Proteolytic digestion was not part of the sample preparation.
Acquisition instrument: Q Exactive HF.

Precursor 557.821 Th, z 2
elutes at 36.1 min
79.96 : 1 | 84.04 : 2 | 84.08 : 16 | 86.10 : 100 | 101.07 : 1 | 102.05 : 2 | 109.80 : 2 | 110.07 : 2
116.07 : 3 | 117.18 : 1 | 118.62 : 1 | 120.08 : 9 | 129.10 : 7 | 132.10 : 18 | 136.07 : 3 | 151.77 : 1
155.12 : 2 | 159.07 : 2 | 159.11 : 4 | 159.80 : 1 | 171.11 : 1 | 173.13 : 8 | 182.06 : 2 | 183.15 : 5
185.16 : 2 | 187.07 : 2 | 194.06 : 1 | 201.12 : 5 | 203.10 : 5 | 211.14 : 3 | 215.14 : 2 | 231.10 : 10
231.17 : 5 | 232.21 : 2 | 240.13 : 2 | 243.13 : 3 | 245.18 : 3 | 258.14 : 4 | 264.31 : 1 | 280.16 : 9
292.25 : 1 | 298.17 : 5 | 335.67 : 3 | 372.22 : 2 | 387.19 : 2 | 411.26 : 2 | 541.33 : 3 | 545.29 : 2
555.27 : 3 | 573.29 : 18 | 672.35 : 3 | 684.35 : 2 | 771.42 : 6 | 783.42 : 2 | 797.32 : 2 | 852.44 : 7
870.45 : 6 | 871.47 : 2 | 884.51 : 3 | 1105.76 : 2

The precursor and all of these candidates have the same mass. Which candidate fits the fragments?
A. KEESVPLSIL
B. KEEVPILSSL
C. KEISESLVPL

A

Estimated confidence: very high, 99%
Peak assignments: y1 at 132.10, y2 at 245.18, b2 at 258.14, b3 at 387.19, b5 at 573.29, b6(2+) at 335.67, b7 at 783.42, b8 at 870.45, b2-H2O at 240.13, b5-H2O at 555.27, b8-H2O at 852.44, a5 at 545.29, internal-LS-CO at 173.13, internal-PL-CO at 183.15, internal-LS at 201.12, internal-PL at 211.14, internal-PLS-H2O at 280.16, internal-PLS at 298.17, internal-PLSI at 411.26, immonium E-H2O at 84.04, immonium K-NH3 at 84.08, immonium L/I at 86.10, immonium E at 102.05